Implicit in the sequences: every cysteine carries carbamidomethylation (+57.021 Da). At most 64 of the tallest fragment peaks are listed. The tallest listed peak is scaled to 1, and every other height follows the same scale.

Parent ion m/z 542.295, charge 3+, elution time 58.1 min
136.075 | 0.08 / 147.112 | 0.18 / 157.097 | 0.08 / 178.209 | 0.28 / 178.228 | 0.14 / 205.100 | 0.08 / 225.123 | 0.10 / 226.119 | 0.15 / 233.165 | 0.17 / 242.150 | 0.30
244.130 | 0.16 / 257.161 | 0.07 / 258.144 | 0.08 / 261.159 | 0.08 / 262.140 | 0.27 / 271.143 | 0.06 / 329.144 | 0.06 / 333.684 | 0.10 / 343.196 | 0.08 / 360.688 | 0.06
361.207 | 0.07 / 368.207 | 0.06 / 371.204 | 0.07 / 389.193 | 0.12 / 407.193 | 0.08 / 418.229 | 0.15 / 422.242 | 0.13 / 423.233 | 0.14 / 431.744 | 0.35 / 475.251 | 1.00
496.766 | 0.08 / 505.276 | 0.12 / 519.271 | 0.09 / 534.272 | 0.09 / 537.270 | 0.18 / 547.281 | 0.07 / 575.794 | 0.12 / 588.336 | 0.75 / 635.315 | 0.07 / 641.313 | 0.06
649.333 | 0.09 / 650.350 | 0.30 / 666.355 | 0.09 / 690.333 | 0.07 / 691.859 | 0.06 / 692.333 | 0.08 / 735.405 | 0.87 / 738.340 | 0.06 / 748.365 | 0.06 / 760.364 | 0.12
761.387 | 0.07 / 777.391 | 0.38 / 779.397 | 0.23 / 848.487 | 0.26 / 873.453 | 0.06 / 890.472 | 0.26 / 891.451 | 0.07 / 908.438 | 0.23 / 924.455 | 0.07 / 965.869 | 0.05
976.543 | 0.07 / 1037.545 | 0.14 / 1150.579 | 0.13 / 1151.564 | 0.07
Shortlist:
1. DKYK[GG]QIFLGGVDK - confident, 98%
Modifications: a diglycine remnant of ubiquitin on K4
Elemental formula: C74H117N19O22
Theoretical neutral mass: 1623.8621 Da
Share of listed intensity explained: 61%
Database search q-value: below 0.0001
Observed mass: 1623.863 Da
Residues the ladder does not order: D1-K2
Fragment annotation: y1 (147.112), y2 (262.140), y3 (361.207), y4 (418.229), y5 (475.251), y6 (588.336), y7 (735.405), y7 2+ (368.207), y8 (848.487), y9 (976.543), b2 (244.130), b3 (407.193), b4 (649.333), b5 (777.391), b5 2+ (389.193), b6 (890.472), b7 (1037.545), b7 2+ (519.271), y3-H2O (343.196), b2-H2O (226.119), b5-NH3 (760.364), b6-NH3 (873.453), internal-GV (157.097), internal-IF-CO (233.165), internal-QI (242.150), internal-IF (261.159), internal-GGVD (329.144), internal-K[GG]Q (371.204), Y immonium (136.075)

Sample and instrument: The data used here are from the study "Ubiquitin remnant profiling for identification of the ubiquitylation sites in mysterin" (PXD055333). The sample comes from Homo sapiens. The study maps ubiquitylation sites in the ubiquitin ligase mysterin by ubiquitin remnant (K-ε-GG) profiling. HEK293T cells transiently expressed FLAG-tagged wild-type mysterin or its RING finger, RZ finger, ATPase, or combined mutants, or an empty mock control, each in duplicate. Proteins were digested with trypsin. Fragmentation by HCD; spectra measured on Orbitrap Fusion Lumos.